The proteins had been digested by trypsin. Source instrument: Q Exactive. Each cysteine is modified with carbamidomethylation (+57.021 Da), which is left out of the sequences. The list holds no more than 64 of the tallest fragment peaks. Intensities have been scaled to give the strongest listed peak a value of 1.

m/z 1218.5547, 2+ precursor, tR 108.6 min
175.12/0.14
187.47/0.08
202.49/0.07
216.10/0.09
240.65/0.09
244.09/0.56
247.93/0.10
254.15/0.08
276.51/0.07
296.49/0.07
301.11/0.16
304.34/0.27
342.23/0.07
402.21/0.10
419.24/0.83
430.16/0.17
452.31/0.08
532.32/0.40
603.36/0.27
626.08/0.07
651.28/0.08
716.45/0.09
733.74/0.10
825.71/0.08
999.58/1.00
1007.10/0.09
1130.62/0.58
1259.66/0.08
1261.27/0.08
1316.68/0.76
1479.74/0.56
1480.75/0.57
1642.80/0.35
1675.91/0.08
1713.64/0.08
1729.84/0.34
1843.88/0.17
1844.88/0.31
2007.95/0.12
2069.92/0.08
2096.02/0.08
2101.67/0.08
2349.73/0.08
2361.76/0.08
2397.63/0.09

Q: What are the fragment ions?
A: 175.12 y1+; 419.24 y3+; 532.32 y4+; 603.36 y5+; 716.45 y6+; 999.58 y8+; 1130.62 y9+; 1259.66 y10+; 1316.68 y11+; 1479.74 y12+; 1642.80 y13+; 1729.84 y14+; 1843.88 y15+; 244.09 b2+; 301.11 b3+; 430.16 b4+; 402.21 y3-NH3+; 216.10 a2+; 1480.75 y12+ 13C; 1844.88 y15+ 13C

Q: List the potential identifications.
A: NEGEYNSYYGEMPWLALPFR (confidence 0.99)

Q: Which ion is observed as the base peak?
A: What appears at m/z 999.58 is y8+, namely the last 8 residues (PWLALPFR), charge 1+.